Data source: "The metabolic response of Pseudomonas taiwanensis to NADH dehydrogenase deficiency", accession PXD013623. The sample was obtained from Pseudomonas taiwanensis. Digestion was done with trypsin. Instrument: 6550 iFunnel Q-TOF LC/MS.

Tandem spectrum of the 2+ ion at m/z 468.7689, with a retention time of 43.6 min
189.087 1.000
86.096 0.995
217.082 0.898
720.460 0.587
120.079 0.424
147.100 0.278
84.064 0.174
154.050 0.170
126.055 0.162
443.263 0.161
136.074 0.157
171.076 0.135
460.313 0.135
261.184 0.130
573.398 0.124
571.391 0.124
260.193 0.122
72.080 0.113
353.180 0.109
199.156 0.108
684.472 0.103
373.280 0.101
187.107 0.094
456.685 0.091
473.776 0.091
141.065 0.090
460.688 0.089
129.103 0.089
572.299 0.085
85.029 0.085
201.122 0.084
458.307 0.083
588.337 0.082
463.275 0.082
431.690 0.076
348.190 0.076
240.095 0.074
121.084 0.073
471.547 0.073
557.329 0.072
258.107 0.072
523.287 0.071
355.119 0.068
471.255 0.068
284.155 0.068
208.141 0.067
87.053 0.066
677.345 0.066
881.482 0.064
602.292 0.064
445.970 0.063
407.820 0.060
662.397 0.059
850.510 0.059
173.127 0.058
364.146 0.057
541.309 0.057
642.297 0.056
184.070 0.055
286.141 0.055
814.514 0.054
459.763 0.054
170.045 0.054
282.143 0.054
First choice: SEFLSLIK, 0.99
Modifications: none; Formula: C44H73N9O13; Calculated mass: 935.5328 Da; Bonds covered: 5 of 7; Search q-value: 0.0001; Taxon: Pseudomonas taiwanensis; Observed mass: 935.523 Da; Residues whose order the peaks leave open: S1-E2, I7-K8
Assigned peaks:
189.087 1.000 "a2"
86.096 0.995 "L/I immonium"
217.082 0.898 "b2"
720.460 0.587 "y6"
120.079 0.424 "F immonium"
147.100 0.278 "unknown"
84.064 0.174 "unknown"
154.050 0.170 "unknown"
126.055 0.162 "unknown"
443.263 0.161 "unknown"
136.074 0.157 "unknown"
171.076 0.135 "unknown"
460.313 0.135 "y4"
261.184 0.130 "unknown"
573.398 0.124 "y5"
571.391 0.124 "unknown"
260.193 0.122 "y2"
72.080 0.113 "unknown"
353.180 0.109 "unknown"
199.156 0.108 "unknown"
684.472 0.103 "unknown"
373.280 0.101 "y3"
187.107 0.094 "unknown"
456.685 0.091 "unknown"
473.776 0.091 "unknown"
141.065 0.090 "unknown"
460.688 0.089 "unknown"
129.103 0.089 "y1-H2O"
572.299 0.085 "unknown"
85.029 0.085 "unknown"
201.122 0.084 "internal LS"
458.307 0.083 "unknown"
588.337 0.082 "unknown"
463.275 0.082 "unknown"
431.690 0.076 "unknown"
348.190 0.076 "internal FLS"
240.095 0.074 "unknown"
121.084 0.073 "F immonium isotope"
471.547 0.073 "unknown"
557.329 0.072 "unknown"
258.107 0.072 "unknown"
523.287 0.071 "unknown"
355.119 0.068 "unknown"
471.255 0.068 "unknown"
284.155 0.068 "unknown"
208.141 0.067 "unknown"
87.053 0.066 "unknown"
677.345 0.066 "b6"
881.482 0.064 "unknown"
602.292 0.064 "unknown"
445.970 0.063 "unknown"
407.820 0.060 "unknown"
662.397 0.059 "unknown"
850.510 0.059 "unknown"
173.127 0.058 "internal LS-CO"
364.146 0.057 "b3"
541.309 0.057 "unknown"
642.297 0.056 "unknown"
184.070 0.055 "unknown"
286.141 0.055 "unknown"
814.514 0.054 "unknown"
459.763 0.054 "precursor-H2O++"
170.045 0.054 "unknown"
282.143 0.054 "unknown"